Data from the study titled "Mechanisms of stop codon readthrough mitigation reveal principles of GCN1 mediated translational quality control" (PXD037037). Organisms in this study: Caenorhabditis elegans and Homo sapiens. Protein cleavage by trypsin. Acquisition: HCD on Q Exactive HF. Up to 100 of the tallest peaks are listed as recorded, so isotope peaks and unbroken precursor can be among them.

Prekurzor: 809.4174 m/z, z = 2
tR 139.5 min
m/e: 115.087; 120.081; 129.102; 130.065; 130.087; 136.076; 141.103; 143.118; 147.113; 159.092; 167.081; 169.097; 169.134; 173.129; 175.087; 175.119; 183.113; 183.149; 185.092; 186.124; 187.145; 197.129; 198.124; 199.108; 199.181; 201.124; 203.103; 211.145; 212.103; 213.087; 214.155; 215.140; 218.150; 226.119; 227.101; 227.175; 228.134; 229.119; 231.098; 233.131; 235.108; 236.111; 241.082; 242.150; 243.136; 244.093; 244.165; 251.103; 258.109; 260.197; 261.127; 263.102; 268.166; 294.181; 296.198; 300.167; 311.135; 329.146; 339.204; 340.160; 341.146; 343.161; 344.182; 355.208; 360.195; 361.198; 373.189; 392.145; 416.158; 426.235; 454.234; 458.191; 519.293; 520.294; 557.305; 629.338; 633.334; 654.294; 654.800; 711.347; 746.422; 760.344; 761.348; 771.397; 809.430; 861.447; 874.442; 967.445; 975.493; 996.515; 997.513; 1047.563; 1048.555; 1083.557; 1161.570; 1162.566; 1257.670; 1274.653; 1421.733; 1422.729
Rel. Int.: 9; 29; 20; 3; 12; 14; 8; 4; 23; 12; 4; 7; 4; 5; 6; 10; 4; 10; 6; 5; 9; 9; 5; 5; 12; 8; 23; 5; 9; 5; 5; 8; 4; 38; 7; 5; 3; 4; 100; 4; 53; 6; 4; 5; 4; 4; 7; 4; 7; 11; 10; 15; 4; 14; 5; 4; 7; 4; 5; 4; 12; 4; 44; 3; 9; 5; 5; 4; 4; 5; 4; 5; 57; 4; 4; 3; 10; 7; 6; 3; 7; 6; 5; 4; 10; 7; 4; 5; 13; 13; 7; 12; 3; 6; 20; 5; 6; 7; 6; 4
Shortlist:
1) TEIIWNDLNPQFK: 0.99
Molecular formula: C75H112N18O22; Theoretical neutral mass: 1616.8199 Da; Error: +0.2 ppm; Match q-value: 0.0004; Taxon: Caenorhabditis elegans; Observed mass: 1616.820 Da; Residues whose order the peaks leave open: T1-E2, P10-Q11
Explained peaks:
| m/z | ion |
|---|---|
| 147.113 | y1 |
| 294.181 | y2 |
| 519.293 | y4 |
| 633.334 | y5 |
| 746.422 | y6 |
| 861.447 | y7 |
| 975.493 | y8 |
| 1161.570 | y9 |
| 1274.653 | y10 |
| 231.098 | b2 |
| 344.182 | b3 |
| 129.102 | y1-18 |
| 130.087 | y1-17 |
| 213.087 | b2-18 |
| 203.103 | a2 |
| 198.124 | internal PQ-28 |
| 199.181 | internal II-28 |
| 201.124 | internal DL-28 |
| 212.103 | internal NP |
| 215.140 | internal EI-28 |
| 226.119 | internal PQ |
| 227.175 | internal II |
| 228.134 | internal LN |
| 229.119 | internal DL |
| 243.136 | internal EI |
| 340.160 | internal NPQ |
| 343.161 | internal NDL |
| 373.189 | internal PQF |
| 416.158 | internal WND |
| 120.081 | imm. F |
| 159.092 | imm. W |
| 520.294 | y4 iso1 |
| 1162.566 | y9 iso1 |